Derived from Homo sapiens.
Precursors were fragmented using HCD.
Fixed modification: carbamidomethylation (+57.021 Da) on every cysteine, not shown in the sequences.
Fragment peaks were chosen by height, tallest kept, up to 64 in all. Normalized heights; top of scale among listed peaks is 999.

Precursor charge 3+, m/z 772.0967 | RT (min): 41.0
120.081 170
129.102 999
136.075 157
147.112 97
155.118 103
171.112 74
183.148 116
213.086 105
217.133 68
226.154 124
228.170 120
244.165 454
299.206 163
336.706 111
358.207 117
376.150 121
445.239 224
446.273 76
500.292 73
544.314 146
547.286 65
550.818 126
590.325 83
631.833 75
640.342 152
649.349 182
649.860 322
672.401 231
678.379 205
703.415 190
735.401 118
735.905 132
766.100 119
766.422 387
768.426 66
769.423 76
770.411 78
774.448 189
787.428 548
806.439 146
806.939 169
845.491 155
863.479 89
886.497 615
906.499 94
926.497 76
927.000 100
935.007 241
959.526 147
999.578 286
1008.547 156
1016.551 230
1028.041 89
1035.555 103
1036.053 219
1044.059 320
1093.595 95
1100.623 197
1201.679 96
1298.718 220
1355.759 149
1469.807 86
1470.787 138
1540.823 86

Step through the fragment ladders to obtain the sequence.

Precursor record: m/z 772.0967 | charge 3+ | neutral mass 2313.268 Da.

Take water plus a proton (19.018) as the start and read the y series from the C-terminus:
y1 147.112: +128.094 = K
y2 244.165: +97.053 = P
y3 358.207: +114.042 = N
y4 445.239: +87.032 = S
y5 544.314: +99.075 = V
y6 672.401: +128.087 = K
y7 787.428: +115.027 = D
y8 886.497: +99.069 = V
y9 999.578: +113.081 = L/I
y10 1100.623: +101.045 = T
y11 1201.679: +101.056 = T
y12 1298.718: +97.039 = P
y13 1355.759: +57.041 = G
y14 1469.807: +114.048 = N
The last y ion falls 844.47 short of MH+, which corresponds to unidentified residues

b series (read from the N-terminus; start 1.007, a proton):
b2 228.170: +227.163 = a gap, perhaps K + V
b3 299.206: +71.036 = A
b4 446.273: +147.067 = F
b6 590.325: +144.052 = a gap, perhaps G + S
b7 703.415: +113.090 = L/I
b8 774.448: +71.033 = A
b9 845.491: +71.043 = A
b10 959.526: +114.035 = N
b11 1016.551: +57.025 = G

The steps fix (227.163 Da)AF(144.052 Da)LAANGPTTLVDKVSNPK, where a mass stands for residues that they leave open. Mass does not tell L from I, so L stands for either.

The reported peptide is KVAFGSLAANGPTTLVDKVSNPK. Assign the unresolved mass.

227.163: KV, 227.163 by calculation
144.052: GS, 144.053 by calculation
Calculated mass 2313.269 Da; observed 2313.268 Da.

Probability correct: 99%
Interpreted peaks: 120.081 -> immonium F, 129.102 -> y1-H2O, 147.112 -> y1, 171.112 -> int. VA, 226.154 -> y2-H2O, 228.170 -> b2, 244.165 -> y2, 299.206 -> b3, 336.706 -> y6 2+, 358.207 -> y3, 445.239 -> y4, 446.273 -> b4, 500.292 -> y9 2+, 544.314 -> y5, 550.818 -> y10 2+, 590.325 -> b6, 649.349 -> b14-H2O 2+, 649.860 -> y12 2+, 672.401 -> y6, 678.379 -> y13 2+, 703.415 -> b7, 735.401 -> y14 2+, 735.905 -> y14 2+ isotope, 766.100 -> p-H2O 3+, 766.422 -> p-NH3 3+, 769.423 -> y7-H2O, 770.411 -> y7-NH3, 774.448 -> b8, 787.428 -> y7, 806.439 -> y16 2+, 806.939 -> y16 2+ isotope, 845.491 -> b9, 886.497 -> y8, 906.499 -> y18 2+, 926.497 -> y19-NH3 2+, 927.000 -> b19-NH3 2+, 935.007 -> y19 2+, 959.526 -> b10, 999.578 -> y9, 1008.547 -> y20 2+, 1016.551 -> b11, 1035.555 -> y21-NH3 2+, 1036.053 -> b21 2+, 1044.059 -> y21 2+, 1093.595 -> y22 2+, 1100.623 -> y10, 1201.679 -> y11, 1298.718 -> y12, 1355.759 -> y13, 1469.807 -> y14, 1540.823 -> y15